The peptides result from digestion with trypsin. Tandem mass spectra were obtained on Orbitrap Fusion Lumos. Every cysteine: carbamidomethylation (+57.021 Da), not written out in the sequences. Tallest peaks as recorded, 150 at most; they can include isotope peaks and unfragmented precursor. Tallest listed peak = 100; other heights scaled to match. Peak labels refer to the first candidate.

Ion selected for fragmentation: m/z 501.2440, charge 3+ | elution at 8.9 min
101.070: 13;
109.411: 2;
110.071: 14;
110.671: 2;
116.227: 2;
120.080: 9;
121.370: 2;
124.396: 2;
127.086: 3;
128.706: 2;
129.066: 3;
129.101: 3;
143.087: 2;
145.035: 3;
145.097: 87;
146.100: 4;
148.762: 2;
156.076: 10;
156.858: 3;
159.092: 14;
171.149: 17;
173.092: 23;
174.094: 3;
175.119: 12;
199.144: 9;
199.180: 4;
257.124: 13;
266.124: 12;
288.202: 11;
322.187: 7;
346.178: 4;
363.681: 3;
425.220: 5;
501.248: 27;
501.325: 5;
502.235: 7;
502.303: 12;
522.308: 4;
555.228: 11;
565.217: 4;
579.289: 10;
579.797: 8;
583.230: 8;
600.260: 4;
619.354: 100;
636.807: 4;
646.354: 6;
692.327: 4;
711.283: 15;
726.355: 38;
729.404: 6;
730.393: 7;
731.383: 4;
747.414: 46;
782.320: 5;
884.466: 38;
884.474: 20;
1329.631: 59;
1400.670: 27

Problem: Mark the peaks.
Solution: 619.354 y5 | 145.097 a2 | 1329.631 y11 | 747.414 y6 | 1400.670 y12 | 173.092 b2 | 884.474 y7 | 110.071 H immonium | 159.092 W immonium | 101.070 Q immonium | 266.124 internal HQ | 175.119 y1 | 579.289 y9 2+ | 120.080 F immonium | 322.187 y2 | 730.393 y6-NH3 | 729.404 y6-H2O | 522.308 y4 | 636.807 y10 2+ | 692.327 y12-NH3 2+ | 146.100 a2 isotope | 129.066 internal AG | 174.094 b2 isotope

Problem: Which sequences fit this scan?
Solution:
1. TAGDSWHQPSLFR - 99%

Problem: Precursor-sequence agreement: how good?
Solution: The m/z should be 501.2443 in theory, so the error is -0.5 ppm.

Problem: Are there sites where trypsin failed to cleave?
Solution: No missed sites.

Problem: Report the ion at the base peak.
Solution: The ion observed at m/z 619.354 is y5. It represents the last 5 residues (PSLFR), charge 1+.

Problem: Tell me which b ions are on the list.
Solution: b2.